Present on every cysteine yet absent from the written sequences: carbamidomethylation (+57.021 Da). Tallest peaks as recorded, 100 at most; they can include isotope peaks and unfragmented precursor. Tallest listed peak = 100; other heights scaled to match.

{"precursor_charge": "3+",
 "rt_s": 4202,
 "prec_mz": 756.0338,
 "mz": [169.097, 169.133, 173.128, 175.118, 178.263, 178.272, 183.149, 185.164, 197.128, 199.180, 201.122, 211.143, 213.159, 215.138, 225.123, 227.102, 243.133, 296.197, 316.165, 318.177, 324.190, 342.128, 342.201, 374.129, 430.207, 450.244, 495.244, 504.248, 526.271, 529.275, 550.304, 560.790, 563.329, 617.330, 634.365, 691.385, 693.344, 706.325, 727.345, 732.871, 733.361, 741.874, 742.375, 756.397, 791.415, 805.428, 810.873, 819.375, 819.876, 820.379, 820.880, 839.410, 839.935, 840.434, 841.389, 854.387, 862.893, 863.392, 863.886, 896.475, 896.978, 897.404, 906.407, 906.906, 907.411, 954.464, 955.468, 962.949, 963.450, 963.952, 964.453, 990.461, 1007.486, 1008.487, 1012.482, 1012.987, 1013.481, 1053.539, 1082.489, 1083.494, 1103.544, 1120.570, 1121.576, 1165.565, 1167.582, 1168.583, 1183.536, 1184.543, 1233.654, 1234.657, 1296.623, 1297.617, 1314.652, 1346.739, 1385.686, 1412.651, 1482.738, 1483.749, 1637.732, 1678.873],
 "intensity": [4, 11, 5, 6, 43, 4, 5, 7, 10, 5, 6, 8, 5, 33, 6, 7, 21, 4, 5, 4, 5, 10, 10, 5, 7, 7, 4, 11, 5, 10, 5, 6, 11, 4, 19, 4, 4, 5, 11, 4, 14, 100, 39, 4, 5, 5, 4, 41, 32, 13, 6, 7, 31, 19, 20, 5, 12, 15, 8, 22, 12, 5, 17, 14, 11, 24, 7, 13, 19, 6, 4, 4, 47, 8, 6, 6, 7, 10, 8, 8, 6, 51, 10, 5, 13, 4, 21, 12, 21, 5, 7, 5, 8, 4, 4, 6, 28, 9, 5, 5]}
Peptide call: ELVLSSPEDLTQDFEEMKR (prob. 99%)
Mods: none; Chemical formula: C97H156N24O36S; Error: -1.7 ppm; Backbone bonds with an ion: 11 of 18; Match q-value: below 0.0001; Order taken from the database: E1-L2, P7-E8, Q12-D13, F14-K18
Ion assignments: 819.375: y13(2+), 215.138: a2, 819.876: y13(2+) iso1, 1183.536: y9, 243.133: b2, 963.450: y16(2+) iso1, 906.407: y15(2+), 863.392: y14(2+) iso1, 906.906: y15(2+) iso1, 962.949: y16(2+), 820.379: y13(2+) iso2, 1184.543: y9 iso1, 862.893: y14(2+), 907.411: y15(2+) iso2, 342.201: b3, 342.128: int(PED), 1082.489: y8, 1083.494: y8 iso1, 863.886: y14(2+) iso2, 1296.623: y10, 1013.481: y17(2+) iso2, 839.410: y6, 963.952: y16(2+) iso2, 175.118: y1, 1012.482: y17(2+), 820.880: y13(2+) iso3, 225.123: b2-18, 1012.987: y17(2+) iso1, 1637.732: y13, 1297.617: y10 iso1, 324.190: b3-18, 897.404: y15-18(2+), 706.325: y11(2+), 964.453: y16(2+) iso3

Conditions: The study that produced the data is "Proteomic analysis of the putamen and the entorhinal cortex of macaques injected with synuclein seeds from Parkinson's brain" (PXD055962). Proteolysis was carried out with trypsin. Fragmentation was carried out by HCD, with Orbitrap Fusion Lumos as the instrument.